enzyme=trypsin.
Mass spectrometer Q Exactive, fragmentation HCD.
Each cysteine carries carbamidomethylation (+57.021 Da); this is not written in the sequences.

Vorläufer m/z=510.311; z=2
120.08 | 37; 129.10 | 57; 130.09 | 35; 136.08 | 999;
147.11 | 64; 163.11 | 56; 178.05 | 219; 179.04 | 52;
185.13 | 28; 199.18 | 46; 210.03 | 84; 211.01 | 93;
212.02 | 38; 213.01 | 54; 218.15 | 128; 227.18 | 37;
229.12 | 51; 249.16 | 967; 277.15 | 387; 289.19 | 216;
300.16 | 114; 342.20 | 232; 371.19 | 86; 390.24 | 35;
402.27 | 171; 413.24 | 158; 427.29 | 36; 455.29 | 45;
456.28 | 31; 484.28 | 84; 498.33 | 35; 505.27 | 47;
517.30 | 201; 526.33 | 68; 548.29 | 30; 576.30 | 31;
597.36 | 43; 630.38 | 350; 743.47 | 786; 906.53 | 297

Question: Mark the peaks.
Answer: y1 +K at 147.11, y2 +A at 218.15, y3 +A at 289.19, y4 +L at 402.27, y5 +D at 517.30, y6 +L at 630.38, y7 +L at 743.47, y8 +Y at 906.53, b2 +IY at 277.15, b3 +L at 390.24, y1-H2O at 129.10, y1-NH3 at 130.09, a2 at 249.16, internal LA at 185.13, internal LL-CO at 199.18, internal LL at 227.18, internal LD at 229.12, internal DLA at 300.16, internal LLD at 342.20, internal DLAA at 371.19, internal LDLA at 413.24, internal LLDL at 455.29, internal YLLD at 505.27, immonium Y at 136.08

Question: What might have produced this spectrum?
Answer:
1) IYLLDLAAK [near certain, 99%]

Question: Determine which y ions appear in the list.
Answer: y1, y2, y3, y4, y5, y6, y7 and y8.

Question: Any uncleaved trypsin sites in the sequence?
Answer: The peptide contains none.

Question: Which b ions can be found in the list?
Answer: b2 and b3.